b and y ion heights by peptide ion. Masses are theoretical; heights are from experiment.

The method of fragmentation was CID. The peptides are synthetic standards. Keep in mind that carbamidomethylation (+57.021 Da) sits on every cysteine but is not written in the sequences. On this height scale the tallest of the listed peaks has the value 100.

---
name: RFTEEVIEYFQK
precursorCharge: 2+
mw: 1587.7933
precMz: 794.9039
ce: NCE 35
masses: [275.1714, 381.6927, 405.2245, 422.2398, 438.2347, 502.7560, 534.2671, 584.2877, 585.3031, 663.3097, 714.3457, 721.8512, 762.3781, 827.4298, 875.4622, 926.4982, 1004.5048, 1055.5408, 1167.5681, 1184.5834, 1285.6311, 1314.6365, 1432.6995, 1442.6951]
heights: [5, 2, 3, 14, 1, 6, 12, 3, 42, 21, 21, 2, 29, 9, 41, 7, 100, 8, 51, 1, 2, 41, 4, 29]
annotation: ["y2", "b6^2+", "b3", "y3", "b7^2+", "b8^2+", "b4", "b9^2+", "y4", "b5", "y5", "b11^2+", "b6", "y6", "b7", "y7", "b8", "y8", "b9", "y9", "y10", "b10", "y11", "b11"]

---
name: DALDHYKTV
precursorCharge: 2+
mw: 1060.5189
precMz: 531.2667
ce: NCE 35
masses: [187.0713, 219.1339, 300.1554, 324.1792, 347.2289, 381.6927, 415.1823, 422.2034, 438.2347, 472.7273, 473.7533, 510.2922, 552.2413, 647.3511, 715.3046, 762.3781, 843.3995, 875.4622, 944.4472]
heights: [10, 24, 6, 4, 7, 6, 13, 4, 33, 100, 48, 13, 14, 20, 26, 21, 89, 7, 3]
annotation: ["b2", "y2", "b3", "y5^2+", "y3", "y6^2+", "b4", "b7^2+", "y7^2+", "b8^2+", "y8^2+", "y4", "b5", "y5", "b6", "y6", "b7", "y7", "b8"]

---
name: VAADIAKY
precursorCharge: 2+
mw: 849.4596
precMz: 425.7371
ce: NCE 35
masses: [171.1128, 182.0812, 242.1499, 310.1761, 335.2001, 340.6843, 357.1768, 376.2029, 381.2133, 470.2609, 494.2973, 541.2980, 609.3243, 669.3930, 680.3614, 751.3985]
heights: [34, 22, 7, 8, 4, 2, 9, 1, 20, 12, 12, 13, 19, 26, 100, 18]
annotation: ["b2", "y1", "b3", "y2", "b7^2+", "y6^2+", "b4", "y7^2+", "y3", "b5", "y4", "b6", "y5", "b7", "y6", "y7"]

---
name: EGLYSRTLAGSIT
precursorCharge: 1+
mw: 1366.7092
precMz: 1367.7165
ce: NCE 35
masses: [706.3519, 807.3995, 818.4730, 905.5051, 920.4836, 991.5208, 1048.5422, 1068.5684, 1135.5742, 1181.6525, 1238.6740, 1248.6583]
heights: [9, 4, 3, 5, 5, 6, 6, 4, 16, 5, 100, 40]
annotation: ["b6", "b7", "y8", "y9", "b8", "b9", "b10", "y10", "b11", "y11", "y12", "b12"]